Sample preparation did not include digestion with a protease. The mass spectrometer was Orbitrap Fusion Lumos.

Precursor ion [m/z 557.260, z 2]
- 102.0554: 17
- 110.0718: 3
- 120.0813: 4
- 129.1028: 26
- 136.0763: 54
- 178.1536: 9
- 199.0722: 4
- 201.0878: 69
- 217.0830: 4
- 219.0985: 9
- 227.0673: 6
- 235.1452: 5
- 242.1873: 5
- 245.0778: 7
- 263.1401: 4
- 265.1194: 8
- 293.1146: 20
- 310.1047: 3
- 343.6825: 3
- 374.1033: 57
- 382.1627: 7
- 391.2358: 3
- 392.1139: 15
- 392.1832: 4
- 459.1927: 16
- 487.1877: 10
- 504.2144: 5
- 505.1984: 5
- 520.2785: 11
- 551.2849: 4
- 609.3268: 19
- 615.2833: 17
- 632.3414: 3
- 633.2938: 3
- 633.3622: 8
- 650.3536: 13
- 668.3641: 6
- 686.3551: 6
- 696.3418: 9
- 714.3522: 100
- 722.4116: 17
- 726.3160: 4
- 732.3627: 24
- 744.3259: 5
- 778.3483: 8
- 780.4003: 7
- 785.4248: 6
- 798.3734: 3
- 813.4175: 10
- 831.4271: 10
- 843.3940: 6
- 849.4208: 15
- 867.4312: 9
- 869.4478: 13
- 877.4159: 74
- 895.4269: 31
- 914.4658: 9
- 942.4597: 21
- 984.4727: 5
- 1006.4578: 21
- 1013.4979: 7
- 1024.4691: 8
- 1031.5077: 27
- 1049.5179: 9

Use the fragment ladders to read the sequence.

A neutral mass of 1112.505 Da follows from the precursor at m/z 557.260 with charge 2+.

y ions: C-terminus first, starting mass water plus a proton (19.018):
y2 219.0985: +200.0807 = possibly A + E, or C + P (order not shown)
y3 382.1627: +163.0642 = Y
y5 609.3268: +227.1641 = possibly K + V (order not shown)
y6 722.4116: +113.0848 = L/I
y7 869.4478: +147.0362 = M(+15.99)
y8 984.4727: +115.0249 = D
The whole peptide (MH+) lies 129.04 above the last y ion, matching E

b-ion series, N-terminus onward, starting at 1.007 (a proton):
b2 245.0778: +244.0705 = possibly D + E, or M(+15.99) + P (order not shown)
b3 392.1139: +147.0361 = M(+15.99)
b4 505.1984: +113.0845 = L/I
b5 633.2938: +128.0954 = K
b6 732.3627: +99.0689 = V
b7 895.4269: +163.0642 = Y
b8 1024.4691: +129.0422 = E
Subtracting water and the last b ion from MH+: 71.03 = A

Peptide matched to the spectrum: EDM[Oxidation]LKVYEA, computed mass 1112.506 Da. The ladders do not distinguish L from I.

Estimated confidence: 0.99
Peaks accounted for: 102.06: a1; 136.08: Y immonium; 201.09: y2-H2O; 217.08: a2; 219.10: y2; 227.07: b2-H2O; 235.15: internal VY-CO; 242.19: internal LK; 245.08: b2; 263.14: internal VY; 265.12: internal YE-CO; 293.11: internal YE; 374.10: b3-H2O; 382.16: y3; 391.24: internal KVY; 392.11: b3; 392.18: internal VYE; 487.19: b4-H2O; 505.20: b4; 520.28: internal KVYE; 609.33: y5; 615.28: b5-H2O; 633.29: b5; 668.36: b6-CH4SO; 714.35: b6-H2O; 722.41: y6; 732.36: b6; 831.43: b7-CH4SO; 867.43: a7; 869.45: y7; 877.42: b7-H2O; 895.43: b7; 984.47: y8; 1006.46: b8-H2O; 1024.47: b8